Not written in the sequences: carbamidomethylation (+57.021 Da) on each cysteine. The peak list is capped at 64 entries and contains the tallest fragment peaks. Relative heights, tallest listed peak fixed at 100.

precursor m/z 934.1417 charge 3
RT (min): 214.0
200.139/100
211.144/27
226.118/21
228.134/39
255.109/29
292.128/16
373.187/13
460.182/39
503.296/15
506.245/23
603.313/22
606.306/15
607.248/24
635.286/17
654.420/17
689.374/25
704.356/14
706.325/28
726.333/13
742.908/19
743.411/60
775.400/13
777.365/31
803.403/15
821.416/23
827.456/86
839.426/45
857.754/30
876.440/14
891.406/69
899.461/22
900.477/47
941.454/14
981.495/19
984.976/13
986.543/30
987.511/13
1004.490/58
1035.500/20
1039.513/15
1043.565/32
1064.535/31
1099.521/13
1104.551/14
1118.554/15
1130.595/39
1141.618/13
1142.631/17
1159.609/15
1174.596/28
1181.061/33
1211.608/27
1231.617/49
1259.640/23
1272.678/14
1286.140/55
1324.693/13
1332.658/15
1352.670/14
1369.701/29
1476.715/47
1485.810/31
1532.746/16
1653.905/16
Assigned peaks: 506.245: y4; 635.286: y5; 706.325: y6; 777.365: y7; 891.406: y8; 1004.490: y9; 1174.596: y11; 1231.617: y12; 1332.658: y13; 1476.715: y15; 981.495: y19^2+; 726.333: b8; 839.426: b9; 1064.535: b11; 1211.608: b12; 1324.693: b13; 821.416: b9-18; 228.134: int GGL; 373.187: int PQF
Assignment: TASALN[-17.0265]GQLPQFIGSTGGLLNAAETEEK
Est. probability: 0.60
Lower-ranked matches: TASALNGQ[-17.0265]LPQFIGSTGGLLNAAETEEK (confidence 0.05)

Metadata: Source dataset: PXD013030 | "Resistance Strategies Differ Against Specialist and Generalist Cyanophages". The sample: organism: Synechococcus; treatment: cyanophage infection. Enzymatic digestion was performed using trypsin. Which instrument and fragmentation? Q Exactive and HCD.